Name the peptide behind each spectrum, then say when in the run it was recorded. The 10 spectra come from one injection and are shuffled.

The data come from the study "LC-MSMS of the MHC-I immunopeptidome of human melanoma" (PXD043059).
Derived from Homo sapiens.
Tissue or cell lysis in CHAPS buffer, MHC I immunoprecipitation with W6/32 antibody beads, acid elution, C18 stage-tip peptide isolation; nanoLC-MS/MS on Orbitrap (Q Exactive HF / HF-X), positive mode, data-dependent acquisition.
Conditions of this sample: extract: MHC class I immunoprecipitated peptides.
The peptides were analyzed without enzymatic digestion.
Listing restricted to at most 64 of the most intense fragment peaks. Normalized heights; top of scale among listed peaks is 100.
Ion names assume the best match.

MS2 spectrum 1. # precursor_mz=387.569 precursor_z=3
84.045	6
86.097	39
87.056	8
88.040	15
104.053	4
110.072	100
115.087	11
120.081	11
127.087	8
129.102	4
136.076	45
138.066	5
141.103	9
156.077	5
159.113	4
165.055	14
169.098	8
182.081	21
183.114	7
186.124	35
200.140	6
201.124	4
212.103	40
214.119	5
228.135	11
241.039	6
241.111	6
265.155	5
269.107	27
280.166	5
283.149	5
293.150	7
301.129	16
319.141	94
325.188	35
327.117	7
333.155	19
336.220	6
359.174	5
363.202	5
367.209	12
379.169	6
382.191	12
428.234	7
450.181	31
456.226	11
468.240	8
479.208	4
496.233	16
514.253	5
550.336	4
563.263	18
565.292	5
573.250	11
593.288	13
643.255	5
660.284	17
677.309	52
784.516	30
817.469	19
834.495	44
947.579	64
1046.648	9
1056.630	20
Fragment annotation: y1 182.081; y4 550.336; y6 834.495; y7 947.579; y8 1046.648; b2 214.119; y6-NH3 817.469; a1 87.056; a2 186.124; imm(Q-NH3) 84.045; imm(L/I) 86.097; imm(Y) 136.076
Putative IDs:
1. NVIQRVIRY: very high, 99%
Retention time: 58.6 min

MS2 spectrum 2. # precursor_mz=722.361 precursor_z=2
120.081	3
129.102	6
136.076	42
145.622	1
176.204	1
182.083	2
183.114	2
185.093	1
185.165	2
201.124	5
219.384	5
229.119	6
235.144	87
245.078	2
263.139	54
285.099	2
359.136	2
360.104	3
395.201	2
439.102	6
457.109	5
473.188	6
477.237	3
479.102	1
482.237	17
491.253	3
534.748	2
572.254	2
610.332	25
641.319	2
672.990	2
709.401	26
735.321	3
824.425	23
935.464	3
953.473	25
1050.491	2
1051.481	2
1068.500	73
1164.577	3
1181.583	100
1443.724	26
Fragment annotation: y1 182.083; y3 395.201; y4 482.237; y5 610.332; y6 709.401; y7 824.425; y8 953.473; y8(2+) 477.237; y9 1068.500; y9(2+) 534.748; y10 1181.583; b2 263.139; b4 491.253; b6 735.321; y8-H2O 935.464; y9-H2O 1050.491; y9-NH3 1051.481; a2 235.144; precursor 1443.724; ID-CO internal 201.124; ID internal 229.119; DE internal 245.078; DED internal 360.104; IDED internal 473.188; imm(Y) 136.076
Putative IDs:
1. YVIDEDVKSGRY: very high, 99%
Retention time: 51.8 min

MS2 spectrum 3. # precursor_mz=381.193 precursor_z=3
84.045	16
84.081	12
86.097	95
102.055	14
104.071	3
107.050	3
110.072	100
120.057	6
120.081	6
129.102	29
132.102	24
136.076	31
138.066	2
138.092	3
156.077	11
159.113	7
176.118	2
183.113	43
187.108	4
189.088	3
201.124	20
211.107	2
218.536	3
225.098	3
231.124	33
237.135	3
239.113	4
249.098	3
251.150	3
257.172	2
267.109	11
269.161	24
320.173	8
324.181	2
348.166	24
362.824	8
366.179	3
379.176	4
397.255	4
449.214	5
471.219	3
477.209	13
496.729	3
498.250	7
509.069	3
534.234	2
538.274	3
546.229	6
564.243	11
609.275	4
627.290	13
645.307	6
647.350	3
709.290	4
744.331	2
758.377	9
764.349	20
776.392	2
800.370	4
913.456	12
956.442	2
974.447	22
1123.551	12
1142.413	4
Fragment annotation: y1 132.102; y2 269.161; y3 397.255; y5 647.350; y5(2+) 324.181; y6 776.392; y7 913.456; b3 366.179; y2-H2O 251.150; y6-H2O 758.377; y8-NH3(2+) 498.250; b2-H2O 211.107; b3-H2O 348.166; b4-H2O 477.209; b5-H2O 564.243; b8-H2O(2+) 496.729; a1 102.055; a2 201.124; VH internal 237.135; HE-CO internal 239.113; HE-H2O internal 249.098; HE internal 267.109; imm(E-H2O) 84.045; imm(K-NH3) 84.081; imm(L/I) 86.097; imm(H) 110.072; imm(Y) 136.076
Putative IDs:
1. EVHESYKHL: very high, 99%
Retention time: 26.4 min

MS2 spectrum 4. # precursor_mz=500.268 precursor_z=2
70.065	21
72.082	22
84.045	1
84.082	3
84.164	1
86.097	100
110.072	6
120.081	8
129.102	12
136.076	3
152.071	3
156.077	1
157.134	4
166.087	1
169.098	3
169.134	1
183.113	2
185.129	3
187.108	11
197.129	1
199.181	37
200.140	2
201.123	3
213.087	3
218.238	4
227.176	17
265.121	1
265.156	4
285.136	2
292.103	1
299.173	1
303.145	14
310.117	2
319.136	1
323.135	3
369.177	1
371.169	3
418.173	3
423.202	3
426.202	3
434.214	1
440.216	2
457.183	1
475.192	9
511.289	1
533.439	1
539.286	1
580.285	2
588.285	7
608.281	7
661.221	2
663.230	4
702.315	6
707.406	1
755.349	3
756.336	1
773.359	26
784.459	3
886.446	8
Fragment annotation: y1 166.087; y2 303.145; y3 418.173; y4 475.192; y5 588.285; y7 773.359; y8 886.446; b2 227.176; y2-H2O 285.136; y4-H2O 457.183; y7-H2O 755.349; y7-NH3 756.336; a2 199.181; LA-CO internal 157.134; LA internal 185.129; LAN internal 299.173; GDH internal 310.117; IGDH internal 423.202; imm(L/I) 86.097; imm(H) 110.072; imm(F) 120.081
Putative IDs:
1. ILANIGDHF: very high, 99%
Retention time: 71.5 min

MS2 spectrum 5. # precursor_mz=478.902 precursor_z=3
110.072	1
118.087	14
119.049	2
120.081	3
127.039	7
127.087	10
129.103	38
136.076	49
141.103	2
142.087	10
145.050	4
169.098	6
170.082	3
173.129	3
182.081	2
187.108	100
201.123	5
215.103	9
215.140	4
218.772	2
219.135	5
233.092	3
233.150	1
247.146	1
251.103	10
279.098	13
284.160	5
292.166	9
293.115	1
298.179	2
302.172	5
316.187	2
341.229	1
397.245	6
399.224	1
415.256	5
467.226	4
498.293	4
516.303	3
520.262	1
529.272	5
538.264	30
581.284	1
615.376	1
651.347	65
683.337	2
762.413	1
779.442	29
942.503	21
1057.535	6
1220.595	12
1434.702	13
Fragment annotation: y1 182.081; y3 467.226; y4 538.264; y5 651.347; y6 779.442; y7 942.503; y8 1057.535; y8(2+) 529.272; y9 1220.595; b2 215.103; y2-H2O 293.115; y6-NH3 762.413; y8-H2O(2+) 520.262; a2 187.108; precursor 1434.702; YD-CO internal 251.103; YD internal 279.098; YK internal 292.166; IAR internal 341.229; imm(Y) 136.076
Putative IDs:
1. DVYDYKIAREY: very high, 99%
Retention time: 59.5 min

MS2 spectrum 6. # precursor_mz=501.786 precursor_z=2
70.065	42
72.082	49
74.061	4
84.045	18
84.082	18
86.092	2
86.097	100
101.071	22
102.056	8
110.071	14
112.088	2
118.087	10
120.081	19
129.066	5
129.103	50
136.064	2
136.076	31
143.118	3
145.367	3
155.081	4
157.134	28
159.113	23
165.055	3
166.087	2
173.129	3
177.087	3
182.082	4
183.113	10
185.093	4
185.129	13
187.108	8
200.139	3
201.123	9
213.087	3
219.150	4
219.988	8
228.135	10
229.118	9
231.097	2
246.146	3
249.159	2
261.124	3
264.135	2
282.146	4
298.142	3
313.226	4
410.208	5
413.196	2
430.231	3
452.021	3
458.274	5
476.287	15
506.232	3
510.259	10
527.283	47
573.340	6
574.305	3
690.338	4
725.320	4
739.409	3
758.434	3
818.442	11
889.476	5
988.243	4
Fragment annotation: y1 118.087; y2 246.146; y4 430.231; y5 527.283; y6 690.338; y7 818.442; y8 889.476; b2 185.129; b3 313.226; b4 476.287; b5 573.340; y2-H2O 228.135; y2-NH3 229.118; y5-NH3 510.259; b4-H2O 458.274; b7-H2O 739.409; a2 157.134; PS internal 185.093; AK internal 200.139; YP internal 261.124; PPS-H2O internal 264.135; PPS internal 282.146; imm(P) 70.065; imm(V) 72.082; imm(Q-NH3) 84.045; imm(K-NH3) 84.082; imm(L/I) 86.097; imm(Q) 101.071; imm(Y) 136.076
Putative IDs:
1. LAKYPPSQV: very high, 99%
Retention time: 45.6 min

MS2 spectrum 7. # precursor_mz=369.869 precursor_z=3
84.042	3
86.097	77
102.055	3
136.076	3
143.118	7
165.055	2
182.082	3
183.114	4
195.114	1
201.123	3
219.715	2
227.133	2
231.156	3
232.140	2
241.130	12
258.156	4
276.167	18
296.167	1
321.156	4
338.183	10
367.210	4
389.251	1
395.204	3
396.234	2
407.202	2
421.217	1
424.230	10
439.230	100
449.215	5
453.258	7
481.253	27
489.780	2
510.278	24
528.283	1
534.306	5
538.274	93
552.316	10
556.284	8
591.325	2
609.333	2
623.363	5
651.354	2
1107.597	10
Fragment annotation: y1 182.082; y2 338.183; y3 439.230; y4 552.316; y5 609.333; y9(2+) 489.780; b6 556.284; y2-NH3 321.156; y3-H2O 421.217; y4-H2O 534.306; y5-H2O 591.325; y5-H2O(2+) 296.167; b3-H2O 367.210; b4-H2O 424.230; b5-H2O 481.253; b5-H2O(2+) 241.130; b6-H2O 538.274; b7-H2O 651.354; a1 102.055; a2 201.123; precursor 1107.597; TR internal 258.156; imm(L/I) 86.097; imm(Y) 136.076
Putative IDs:
1. EVRGGGLTRY: very high, 99%
Retention time: 34.9 min

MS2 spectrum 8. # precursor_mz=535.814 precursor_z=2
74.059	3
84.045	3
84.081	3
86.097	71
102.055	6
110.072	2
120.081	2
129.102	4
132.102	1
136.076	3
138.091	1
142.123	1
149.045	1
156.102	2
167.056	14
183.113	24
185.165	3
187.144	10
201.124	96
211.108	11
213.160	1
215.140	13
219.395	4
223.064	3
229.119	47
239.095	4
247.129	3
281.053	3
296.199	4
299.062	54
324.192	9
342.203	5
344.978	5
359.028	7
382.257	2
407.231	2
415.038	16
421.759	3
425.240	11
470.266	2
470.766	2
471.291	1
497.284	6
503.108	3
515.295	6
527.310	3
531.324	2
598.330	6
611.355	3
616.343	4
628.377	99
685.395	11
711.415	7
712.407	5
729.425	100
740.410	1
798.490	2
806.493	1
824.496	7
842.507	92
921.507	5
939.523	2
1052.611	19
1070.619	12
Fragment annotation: y1 132.102; y2 247.129; y4 531.324; y5 628.377; y6 729.425; y7 842.507; y7(2+) 421.759; y8(2+) 471.291; b2 229.119; b3 342.203; b7 824.496; b8 939.523; b8(2+) 470.266; y5-NH3 611.355; y6-H2O 711.415; b2-H2O 211.108; b3-H2O 324.192; b4-H2O 425.240; b7-H2O 806.493; b8-H2O 921.507; a1 102.055; a2 201.124; precursor 1070.619; VI-CO internal 185.165; IT-CO internal 187.144; VI internal 213.160; IT internal 215.140; PRK internal 382.257; PRKD internal 497.284; imm(T) 74.059; imm(E-H2O) 84.045; imm(K-NH3) 84.081; imm(L/I) 86.097
Putative IDs:
1. EVITPRKDL: very high, 99%
Retention time: 42.2 min

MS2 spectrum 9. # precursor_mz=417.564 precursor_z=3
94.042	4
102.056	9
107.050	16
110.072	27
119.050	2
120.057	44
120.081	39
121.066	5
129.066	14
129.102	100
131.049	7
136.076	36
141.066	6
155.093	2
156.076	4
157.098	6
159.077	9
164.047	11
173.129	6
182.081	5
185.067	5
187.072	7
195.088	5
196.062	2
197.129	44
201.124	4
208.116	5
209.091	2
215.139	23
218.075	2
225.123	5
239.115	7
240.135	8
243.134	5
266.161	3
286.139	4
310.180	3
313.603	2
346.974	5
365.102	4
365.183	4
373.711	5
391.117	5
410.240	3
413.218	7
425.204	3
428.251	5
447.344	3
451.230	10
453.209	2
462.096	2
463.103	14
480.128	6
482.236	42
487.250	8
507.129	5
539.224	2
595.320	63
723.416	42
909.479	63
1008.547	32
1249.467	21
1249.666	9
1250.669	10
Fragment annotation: y1 182.081; y4 482.236; y5 595.320; y6 723.416; y8 909.479; y9 1008.547; b2 243.134; b2-H2O 225.123; a1 102.056; a2 215.139; precursor 1250.669; VGE internal 286.139; GEKL internal 428.251; imm(Y) 136.076
Putative IDs:
1. EIVGEKLSRGY: very high, 99%
Retention time: 47.6 min

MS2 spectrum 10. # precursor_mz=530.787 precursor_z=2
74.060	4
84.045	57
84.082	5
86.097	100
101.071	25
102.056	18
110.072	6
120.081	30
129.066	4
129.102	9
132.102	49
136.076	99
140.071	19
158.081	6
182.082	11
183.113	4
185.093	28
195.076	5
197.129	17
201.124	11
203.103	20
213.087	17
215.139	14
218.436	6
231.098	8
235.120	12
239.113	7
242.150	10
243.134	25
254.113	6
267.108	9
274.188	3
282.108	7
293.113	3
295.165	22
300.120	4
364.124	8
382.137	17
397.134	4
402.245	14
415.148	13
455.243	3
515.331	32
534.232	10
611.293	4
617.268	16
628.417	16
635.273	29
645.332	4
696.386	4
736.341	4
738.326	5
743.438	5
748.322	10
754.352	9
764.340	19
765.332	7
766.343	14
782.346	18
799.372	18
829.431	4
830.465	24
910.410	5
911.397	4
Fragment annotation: y2 274.188; y3 402.245; y4 515.331; y5 628.417; y6 743.438; y7 830.465; b2 231.098; b2-H2O 213.087; b3-H2O 300.120; b4-H2O 415.148; a1 102.056; a2 203.103; imm(T) 74.060; imm(E-H2O) 84.045; imm(L/I) 86.097; imm(Q) 101.071
Putative IDs:
1. ETSDILQRV: very high, 99%
Retention time: 61.9 min